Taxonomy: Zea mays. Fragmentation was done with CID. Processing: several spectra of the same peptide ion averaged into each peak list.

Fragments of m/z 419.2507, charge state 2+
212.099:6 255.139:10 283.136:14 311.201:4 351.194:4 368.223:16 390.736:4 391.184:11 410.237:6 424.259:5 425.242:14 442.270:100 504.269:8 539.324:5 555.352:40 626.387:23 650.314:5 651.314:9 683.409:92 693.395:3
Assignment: GPGAIPIGR (firm, 99%)
PTMs: none
Formula: C37H64N12O10
Intensity explained: 82%
Fragment ions:
212.099  b(3)
255.139  a(4)
283.136  b(4)
390.736  y(8)++
410.237  precursor-H2O++
424.259  y(4)-H2O
425.242  y(4)-NH3
442.270  y(4)
555.352  y(5)
626.387  y(6)
683.409  y(7)